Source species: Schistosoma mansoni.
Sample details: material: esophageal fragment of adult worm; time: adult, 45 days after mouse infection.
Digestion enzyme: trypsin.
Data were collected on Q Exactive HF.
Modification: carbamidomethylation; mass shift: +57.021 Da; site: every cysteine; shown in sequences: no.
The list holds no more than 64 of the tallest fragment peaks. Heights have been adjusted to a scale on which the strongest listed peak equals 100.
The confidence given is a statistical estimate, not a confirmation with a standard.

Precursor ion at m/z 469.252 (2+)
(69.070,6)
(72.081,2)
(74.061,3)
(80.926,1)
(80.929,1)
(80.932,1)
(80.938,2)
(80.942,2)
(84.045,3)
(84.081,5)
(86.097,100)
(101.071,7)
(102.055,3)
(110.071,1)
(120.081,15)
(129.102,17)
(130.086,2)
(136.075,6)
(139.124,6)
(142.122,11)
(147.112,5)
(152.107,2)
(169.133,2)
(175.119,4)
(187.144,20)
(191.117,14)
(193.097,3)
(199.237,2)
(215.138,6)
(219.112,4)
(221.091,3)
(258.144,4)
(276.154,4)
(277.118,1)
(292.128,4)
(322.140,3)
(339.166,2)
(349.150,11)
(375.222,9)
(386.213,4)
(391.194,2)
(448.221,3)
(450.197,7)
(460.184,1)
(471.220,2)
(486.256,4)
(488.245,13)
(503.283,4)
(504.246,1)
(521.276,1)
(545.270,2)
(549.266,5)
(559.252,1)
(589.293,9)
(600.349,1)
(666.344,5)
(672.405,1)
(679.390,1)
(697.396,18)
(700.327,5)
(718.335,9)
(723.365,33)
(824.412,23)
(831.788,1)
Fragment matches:
72.081: V immonium
74.061: T immonium
84.045: E-H2O immonium
84.081: K-NH3 immonium
86.097: L/I immonium
101.071: Q immonium
102.055: E immonium
129.102: y1-H2O
130.086: y1-NH3
136.075: Y immonium
147.112: y1
187.144: a2
193.097: GY-CO internal
215.138: b2
221.091: GY internal
258.144: y2-H2O
276.154: y2
292.128: YQ internal
322.140: TGY internal
349.150: GYQ internal
375.222: y3
448.221: GYQV internal
450.197: TGYQ internal
486.256: y4-NH3
503.283: y4
545.270: b5-H2O
666.344: y5
723.365: y6
824.412: y7
Candidate: ITGYQVEK (99%)
Elemental formula: C42H68N10O14
Intensity explained: 66%
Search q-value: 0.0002
Observed mass: 936.489 Da
Order not shown by the fragments: none
Probable second peptide in the scan: AFETPSER [z=2] - y1 175.119, b2 219.112, y3 391.194, y4 488.245, y5 589.293, y6 718.335